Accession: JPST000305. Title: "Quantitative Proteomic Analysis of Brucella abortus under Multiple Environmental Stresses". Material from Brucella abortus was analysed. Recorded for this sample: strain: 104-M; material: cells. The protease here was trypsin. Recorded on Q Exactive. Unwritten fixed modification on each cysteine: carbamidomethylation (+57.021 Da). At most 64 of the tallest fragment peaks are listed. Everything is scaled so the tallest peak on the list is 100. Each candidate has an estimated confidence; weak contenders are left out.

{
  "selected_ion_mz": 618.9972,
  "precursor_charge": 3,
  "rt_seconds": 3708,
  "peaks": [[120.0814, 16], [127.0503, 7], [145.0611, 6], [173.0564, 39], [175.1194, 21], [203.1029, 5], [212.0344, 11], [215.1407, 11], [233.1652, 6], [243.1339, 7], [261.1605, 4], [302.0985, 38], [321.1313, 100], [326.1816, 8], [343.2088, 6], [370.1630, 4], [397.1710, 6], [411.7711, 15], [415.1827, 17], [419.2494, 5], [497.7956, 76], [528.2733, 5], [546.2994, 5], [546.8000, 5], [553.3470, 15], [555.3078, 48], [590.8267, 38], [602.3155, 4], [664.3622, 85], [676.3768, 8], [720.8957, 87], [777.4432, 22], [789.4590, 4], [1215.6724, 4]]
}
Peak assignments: 720.90 y_13^2; 664.36 y_12^2; 497.80 y_9^2; 555.31 y_10^2; 173.06 b_2; 302.10 b_3; 590.83 y_11^2; 777.44 y_14^2; 175.12 y_1; 415.18 b_4; 120.08 imm F; 553.35 y_5; 411.77 y_7^2; 215.14 int EL-CO; 326.18 y_3-NH3; 243.13 int EL; 233.17 int LF-CO; 343.21 y_3; 145.06 a_2; 397.17 b_4-H2O; 546.80 y_10-NH3^2; 528.27 b_5; 546.30 y_10-H2O^2; 261.16 int LF
Sequence: GDELLFAN[Deamidated]GDRLPLPAR, probability 99%
Calculated mass: 1853.9636 Da | Precursor error: +3.3 ppm | Intensity explained: 79% | Backbone bonds with an ion: 11 of 16 | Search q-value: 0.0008 | Species: Brucella abortus